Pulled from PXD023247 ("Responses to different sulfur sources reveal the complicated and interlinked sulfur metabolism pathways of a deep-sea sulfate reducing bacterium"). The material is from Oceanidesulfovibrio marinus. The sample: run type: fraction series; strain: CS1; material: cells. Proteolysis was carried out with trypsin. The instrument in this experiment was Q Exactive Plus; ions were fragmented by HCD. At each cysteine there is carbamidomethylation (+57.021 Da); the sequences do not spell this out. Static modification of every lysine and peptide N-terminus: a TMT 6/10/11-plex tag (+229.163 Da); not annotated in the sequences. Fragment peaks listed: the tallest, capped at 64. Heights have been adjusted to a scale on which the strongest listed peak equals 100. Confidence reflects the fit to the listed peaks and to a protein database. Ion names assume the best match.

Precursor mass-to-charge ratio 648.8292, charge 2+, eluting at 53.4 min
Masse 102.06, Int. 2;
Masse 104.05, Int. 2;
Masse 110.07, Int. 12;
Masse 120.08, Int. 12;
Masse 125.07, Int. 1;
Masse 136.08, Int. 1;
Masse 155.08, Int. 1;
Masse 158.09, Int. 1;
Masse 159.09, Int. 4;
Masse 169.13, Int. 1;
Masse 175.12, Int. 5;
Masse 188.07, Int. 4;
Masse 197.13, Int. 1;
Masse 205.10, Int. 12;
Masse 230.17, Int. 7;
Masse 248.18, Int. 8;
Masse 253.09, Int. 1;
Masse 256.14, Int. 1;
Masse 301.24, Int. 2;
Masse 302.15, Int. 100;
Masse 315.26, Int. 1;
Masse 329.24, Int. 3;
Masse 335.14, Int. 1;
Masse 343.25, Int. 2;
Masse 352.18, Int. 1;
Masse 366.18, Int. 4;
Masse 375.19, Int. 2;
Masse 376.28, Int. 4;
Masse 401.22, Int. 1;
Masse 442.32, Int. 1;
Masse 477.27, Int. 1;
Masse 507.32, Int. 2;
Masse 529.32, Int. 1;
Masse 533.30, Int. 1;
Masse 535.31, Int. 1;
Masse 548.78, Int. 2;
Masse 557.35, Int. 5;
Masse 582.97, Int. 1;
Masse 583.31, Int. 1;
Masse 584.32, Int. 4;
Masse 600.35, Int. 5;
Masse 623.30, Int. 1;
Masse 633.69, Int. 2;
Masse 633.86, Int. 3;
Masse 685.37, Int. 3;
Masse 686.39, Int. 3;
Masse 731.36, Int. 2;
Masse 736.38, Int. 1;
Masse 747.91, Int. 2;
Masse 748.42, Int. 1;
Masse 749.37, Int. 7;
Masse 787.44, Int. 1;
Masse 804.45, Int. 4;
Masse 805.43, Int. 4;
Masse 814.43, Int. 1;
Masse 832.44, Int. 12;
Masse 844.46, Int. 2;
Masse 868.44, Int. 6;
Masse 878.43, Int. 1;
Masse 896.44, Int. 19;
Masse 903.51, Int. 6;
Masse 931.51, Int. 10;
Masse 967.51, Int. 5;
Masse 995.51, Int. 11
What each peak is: {"y1 +W": 205.10, "y2 +P": 302.15, "y3 +V": 401.22, "b1 +V": 329.24, "b3 +GM[Oxidation]": 533.30, "b5 +DT": 749.37, "b6 +F": 896.44, "b7 +V": 995.51, "b4-CH4SO": 584.32, "b5-CH4SO": 685.37, "b5-H2O": 731.36, "b6-CH4SO": 832.44, "b6-H2O": 878.43, "b7-CH4SO": 931.51, "a1": 301.24, "a6": 868.44, "a7": 967.51, "int VP-CO": 169.13, "int VP": 197.13, "M immonium": 104.05, "F immonium": 120.08, "W immonium": 159.09, "tag ion": 230.17}
First choice: VGM[Oxidation]DTFVPW (very strong)
Modified residues: oxidation on M3 | Precursor mass error: +1.2 ppm | Matched intensity: 68% | Bond coverage: 6 of 8 | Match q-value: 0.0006 | Protein match: Amino acid ABC transporter substrate-binding protein (DQK91_17565, A0A6P1ZCS0) | Location: 50-58 | Observed mass: 1295.644 Da | Stretches of unproven order: G2-M3, D4-T5